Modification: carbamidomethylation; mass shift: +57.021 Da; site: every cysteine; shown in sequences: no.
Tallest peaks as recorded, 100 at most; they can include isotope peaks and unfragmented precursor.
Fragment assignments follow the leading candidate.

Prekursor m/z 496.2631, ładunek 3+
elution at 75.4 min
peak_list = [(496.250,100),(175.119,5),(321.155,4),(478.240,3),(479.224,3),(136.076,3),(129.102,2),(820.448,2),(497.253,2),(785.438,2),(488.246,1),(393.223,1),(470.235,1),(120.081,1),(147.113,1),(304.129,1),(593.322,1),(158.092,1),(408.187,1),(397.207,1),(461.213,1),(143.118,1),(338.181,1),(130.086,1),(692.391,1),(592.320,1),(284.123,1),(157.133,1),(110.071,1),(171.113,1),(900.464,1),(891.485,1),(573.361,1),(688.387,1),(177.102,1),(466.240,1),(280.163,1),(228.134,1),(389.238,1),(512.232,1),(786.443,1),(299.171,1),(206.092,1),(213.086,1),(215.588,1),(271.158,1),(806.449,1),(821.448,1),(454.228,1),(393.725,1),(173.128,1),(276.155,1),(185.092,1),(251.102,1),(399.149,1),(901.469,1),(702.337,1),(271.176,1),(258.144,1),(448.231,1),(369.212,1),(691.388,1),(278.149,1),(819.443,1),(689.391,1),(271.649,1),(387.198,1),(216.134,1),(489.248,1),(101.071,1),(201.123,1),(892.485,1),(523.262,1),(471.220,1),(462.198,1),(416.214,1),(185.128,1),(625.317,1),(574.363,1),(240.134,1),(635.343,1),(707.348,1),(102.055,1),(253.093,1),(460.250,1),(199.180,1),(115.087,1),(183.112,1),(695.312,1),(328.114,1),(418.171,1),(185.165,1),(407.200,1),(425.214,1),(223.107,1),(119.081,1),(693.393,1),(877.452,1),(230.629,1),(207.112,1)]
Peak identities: y1 = 147.113 | y2 = 276.155 | y3 = 389.238 | y5 = 573.361 | y6 = 688.387 | y7 = 785.438 | y7²⁺ = 393.223 | y8 = 900.464 | b2 = 216.134 | b4 = 387.198 | b5 = 488.246 | b7 = 702.337 | y1-H2O = 129.102 | y1-NH3 = 130.086 | y2-H2O = 258.144 | b5-H2O = 470.235 | b5-NH3 = 471.220 | a5 = 460.250 | imm. E = 102.055 | y7²⁺+i = 393.725 | b5+i = 489.248 | y5+i = 574.363 | y6+i = 689.391 | y7+i = 786.443 | y8+i = 901.469
Sequence: SKGNTVDPDALIEK
Estimated probability: 80%
Competing matches: SKGNTVDPDAIIEK (confidence 20%)
The I/L forms fit the peaks equally well.

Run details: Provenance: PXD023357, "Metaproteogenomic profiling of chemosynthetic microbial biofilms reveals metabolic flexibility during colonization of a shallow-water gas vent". The digestion used trypsin.